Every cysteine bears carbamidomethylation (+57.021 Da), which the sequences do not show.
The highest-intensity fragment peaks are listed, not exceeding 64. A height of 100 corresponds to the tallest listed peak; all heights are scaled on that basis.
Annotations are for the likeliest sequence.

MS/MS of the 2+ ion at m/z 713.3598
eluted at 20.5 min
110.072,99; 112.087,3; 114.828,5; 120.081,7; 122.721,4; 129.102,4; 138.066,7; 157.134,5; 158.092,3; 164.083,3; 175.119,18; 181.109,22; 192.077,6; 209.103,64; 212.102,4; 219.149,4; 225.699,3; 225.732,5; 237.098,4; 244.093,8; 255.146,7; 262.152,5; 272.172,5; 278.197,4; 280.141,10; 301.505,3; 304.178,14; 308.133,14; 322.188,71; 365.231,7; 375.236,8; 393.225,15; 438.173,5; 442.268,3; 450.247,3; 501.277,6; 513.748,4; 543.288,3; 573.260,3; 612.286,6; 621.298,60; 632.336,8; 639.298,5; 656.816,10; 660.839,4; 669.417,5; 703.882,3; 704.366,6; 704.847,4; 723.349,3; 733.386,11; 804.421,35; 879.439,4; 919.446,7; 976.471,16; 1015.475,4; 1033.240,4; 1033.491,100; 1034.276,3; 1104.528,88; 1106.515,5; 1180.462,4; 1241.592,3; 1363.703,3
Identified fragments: 175.119 [y1 +R]; 262.152 [y2 +S]; 375.236 [y3 +I]; 632.336 [y6 +GAE]; 733.386 [y7 +T]; 804.421 [y8 +A]; 919.446 [y9 +D]; 976.471 [y10 +G]; 1033.491 [y11 +G]; 1104.528 [y12 +A]; 1241.592 [y13 +H]; 621.298 [y13^2]; 656.816 [y14^2 +A]; 322.188 [b3 +IAH]; 393.225 [b4 +A]; 450.247 [b5 +G]; 158.092 [y1-17]; 1015.475 [y11-18]; 304.178 [b3-18]; 157.134 [a2]; 365.231 [a4]; 704.847 [precursor-17^2]; 181.109 [internal AH-28]; 209.103 [internal AH]; 244.093 [internal GDA]; 280.141 [internal AHA]; 110.072 [immonium H]; 112.087 [immonium R-17]
Plausible peptides:
1. IAHAGGDATGAEISR: 0.99
PTMs: none; Calculated mass: 1424.7008 Da; Error: +3.0 ppm; Share of listed intensity explained: 80%; Backbone bonds with an ion: 12 of 14; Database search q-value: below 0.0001; Organism: Streptomyces peucetius; Precursor neutral mass: 1424.705 Da; Residues whose order the peaks leave open: G10-E12

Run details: The sample derives from Streptomyces peucetius subsp. caesius. Protein digestion was performed with trypsin. How were the spectra acquired? On Q Exactive HF, using HCD.